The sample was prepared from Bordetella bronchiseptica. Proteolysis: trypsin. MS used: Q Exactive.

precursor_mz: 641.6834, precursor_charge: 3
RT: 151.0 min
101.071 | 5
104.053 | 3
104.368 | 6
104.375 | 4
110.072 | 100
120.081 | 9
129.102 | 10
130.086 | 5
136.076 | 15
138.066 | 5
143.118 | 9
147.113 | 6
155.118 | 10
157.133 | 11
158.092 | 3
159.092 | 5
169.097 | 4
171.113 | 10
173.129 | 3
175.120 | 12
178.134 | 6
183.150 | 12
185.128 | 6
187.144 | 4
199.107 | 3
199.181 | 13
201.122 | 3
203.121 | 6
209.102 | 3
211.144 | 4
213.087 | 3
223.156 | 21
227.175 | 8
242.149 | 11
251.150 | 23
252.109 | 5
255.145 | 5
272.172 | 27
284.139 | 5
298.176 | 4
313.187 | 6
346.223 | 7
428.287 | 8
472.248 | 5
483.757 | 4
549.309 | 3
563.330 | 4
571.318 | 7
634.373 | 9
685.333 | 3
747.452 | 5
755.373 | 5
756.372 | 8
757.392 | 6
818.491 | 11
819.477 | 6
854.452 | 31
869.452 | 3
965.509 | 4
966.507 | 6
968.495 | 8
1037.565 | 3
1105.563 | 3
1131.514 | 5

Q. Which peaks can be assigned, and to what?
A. 175.120 -> y1; 272.172 -> y2; 472.248 -> y4; 571.318 -> y5; 757.392 -> y6; 854.452 -> y7; 968.495 -> y8; 1105.563 -> y9; 251.150 -> b2; 563.330 -> b5; 634.373 -> b6; 747.452 -> b7; 818.491 -> b8; 158.092 -> y1-NH3; 255.145 -> y2-NH3; 346.223 -> b3-H2O; 223.156 -> a2; 143.118 -> int(VA-CO); 157.133 -> int(AI-CO); 171.113 -> int(VA); 185.128 -> int(AI); 199.181 -> int(LL-CO); 209.102 -> int(AH); 227.175 -> int(LL); 242.149 -> int(LQ); 252.109 -> int(HN); 284.139 -> int(PW); 313.187 -> int(LQA); 101.071 -> imm. Q; 110.072 -> imm. H; 159.092 -> imm. W

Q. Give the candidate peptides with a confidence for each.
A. HLLQAAIAHNPWVAEPR
Assignment confidence: 0.99

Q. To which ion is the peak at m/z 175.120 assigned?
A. It is y1 at m/z 175.120: the last residue (R), charge 1+.